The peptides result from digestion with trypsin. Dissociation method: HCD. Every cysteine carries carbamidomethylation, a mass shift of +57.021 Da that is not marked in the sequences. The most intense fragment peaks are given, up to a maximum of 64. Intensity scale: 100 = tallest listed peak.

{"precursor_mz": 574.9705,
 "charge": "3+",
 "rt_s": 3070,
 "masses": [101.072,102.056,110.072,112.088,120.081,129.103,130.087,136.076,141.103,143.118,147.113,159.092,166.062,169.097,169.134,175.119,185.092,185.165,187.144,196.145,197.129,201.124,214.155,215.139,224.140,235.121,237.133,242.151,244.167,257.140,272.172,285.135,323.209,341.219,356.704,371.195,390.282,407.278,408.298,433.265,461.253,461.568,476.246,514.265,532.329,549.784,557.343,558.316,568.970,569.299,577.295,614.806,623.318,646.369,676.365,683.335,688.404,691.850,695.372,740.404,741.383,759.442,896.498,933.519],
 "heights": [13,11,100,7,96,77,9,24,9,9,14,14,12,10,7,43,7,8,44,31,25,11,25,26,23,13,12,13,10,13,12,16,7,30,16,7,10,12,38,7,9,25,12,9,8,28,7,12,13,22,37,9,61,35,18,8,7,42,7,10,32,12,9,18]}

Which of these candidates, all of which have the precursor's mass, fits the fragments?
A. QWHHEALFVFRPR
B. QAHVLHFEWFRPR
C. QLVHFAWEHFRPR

C

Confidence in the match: 99%
Marked peaks: immonium H = 110.072; immonium F = 120.081; y_9(2+) = 623.318; y_1 = 175.119; y_10(2+) = 691.850; y_11(2+) = 741.383; b_3 = 341.219; y_8(2+) = 549.784; y_10(3+) = 461.568; a_2 = 214.155; b_2-H2O = 224.140; precursor-NH3(3+) = 569.299; y_5(2+) = 356.704; int(HF) = 285.135; immonium W = 159.092; a_1 = 101.072; int(HF-CO) = 257.140; b_2 = 242.151; precursor-H2O(3+) = 568.970; y_2 = 272.172; int(VH) = 237.133; y_4-NH3 = 558.316; immonium E = 102.056; b_4-NH3 = 461.253; y_7(2+) = 514.265; y_9-NH3(2+) = 614.806; y_10-NH3(2+) = 683.335; b_3-H2O = 323.209; immonium R-NH3 = 112.088; y_5-NH3 = 695.372